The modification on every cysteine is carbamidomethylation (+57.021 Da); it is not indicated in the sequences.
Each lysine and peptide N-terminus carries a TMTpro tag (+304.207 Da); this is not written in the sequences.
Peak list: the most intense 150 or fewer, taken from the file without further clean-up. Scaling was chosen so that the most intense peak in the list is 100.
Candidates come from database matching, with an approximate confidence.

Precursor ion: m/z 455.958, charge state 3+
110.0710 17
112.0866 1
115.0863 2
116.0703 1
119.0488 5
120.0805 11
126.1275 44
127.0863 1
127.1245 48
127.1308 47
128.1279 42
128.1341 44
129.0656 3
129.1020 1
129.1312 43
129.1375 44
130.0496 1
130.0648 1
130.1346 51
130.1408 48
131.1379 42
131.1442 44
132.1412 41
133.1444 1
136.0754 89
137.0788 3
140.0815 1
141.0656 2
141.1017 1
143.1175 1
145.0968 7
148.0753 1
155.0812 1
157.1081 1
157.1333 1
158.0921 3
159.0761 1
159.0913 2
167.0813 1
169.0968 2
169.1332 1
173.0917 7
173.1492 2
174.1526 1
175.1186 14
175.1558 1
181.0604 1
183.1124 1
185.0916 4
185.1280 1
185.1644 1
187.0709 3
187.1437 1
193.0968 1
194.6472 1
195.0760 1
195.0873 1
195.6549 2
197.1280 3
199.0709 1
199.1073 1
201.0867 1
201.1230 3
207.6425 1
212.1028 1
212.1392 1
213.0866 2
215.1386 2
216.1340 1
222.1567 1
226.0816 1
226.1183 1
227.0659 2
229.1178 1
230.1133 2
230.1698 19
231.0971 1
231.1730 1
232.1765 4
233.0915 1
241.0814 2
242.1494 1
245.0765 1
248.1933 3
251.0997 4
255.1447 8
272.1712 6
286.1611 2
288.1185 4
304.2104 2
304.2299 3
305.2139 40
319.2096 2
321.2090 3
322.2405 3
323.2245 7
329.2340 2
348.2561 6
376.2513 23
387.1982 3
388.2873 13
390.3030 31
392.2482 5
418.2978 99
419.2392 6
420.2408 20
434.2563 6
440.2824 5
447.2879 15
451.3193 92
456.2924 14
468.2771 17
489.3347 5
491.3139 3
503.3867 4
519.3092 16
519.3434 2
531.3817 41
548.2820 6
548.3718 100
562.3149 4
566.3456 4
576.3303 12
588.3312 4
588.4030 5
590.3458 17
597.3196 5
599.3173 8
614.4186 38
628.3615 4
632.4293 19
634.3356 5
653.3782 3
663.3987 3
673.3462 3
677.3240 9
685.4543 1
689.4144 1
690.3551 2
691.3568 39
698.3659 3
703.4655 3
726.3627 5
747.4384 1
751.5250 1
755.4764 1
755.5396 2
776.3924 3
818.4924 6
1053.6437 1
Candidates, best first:
1) IITADPK, probability 0.95
PTMs: only the fixed ones; Monoisotopic mass: 1364.8524 Da; Matched intensity: 64%; From protein: KIF-binding protein (Kifbp, Q6ZPU9); Protein positions: 553-559; Precursor neutral mass: 1364.852 Da; Stretches of unproven order: none
Matched peaks: 451.3193 [y1], 548.3718 [y2], 663.3987 [y3], 418.2978 [b1], 531.3817 [b2], 632.4293 [b3], 703.4655 [b4], 818.4924 [b5], 614.4186 [b3-H2O], 685.4543 [b4-H2O], 390.3030 [a1], 503.3867 [a2], 145.0968 [int. TA-CO], 155.0812 [int. TA-H2O], 159.0761 [int. AD-CO], 173.0917 [int. TA], 185.0916 [int. DP-CO], 187.0709 [int. AD], 187.1437 [int. IT-CO], 197.1280 [int. IT-H2O], 213.0866 [int. DP], 215.1386 [int. IT], 288.1185 [int. TAD], 305.2139 [tag ion], 126.1275 [reporter ion], 127.1245 [reporter ion], 127.1308 [reporter ion], 128.1279 [reporter ion], 128.1341 [reporter ion], 129.1312 [reporter ion], 129.1375 [reporter ion], 130.1346 [reporter ion], 130.1408 [reporter ion], 131.1379 [reporter ion], 131.1442 [reporter ion], 132.1412 [reporter ion], 133.1444 [reporter ion]

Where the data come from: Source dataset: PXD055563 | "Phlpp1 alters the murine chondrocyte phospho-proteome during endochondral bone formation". Organism of origin: Mus musculus. Conditions of this sample: material: chondrocytes; extract: total protein (unenriched); fraction: 12. Digestion was done with trypsin. MS/MS acquired on Orbitrap Fusion Lumos.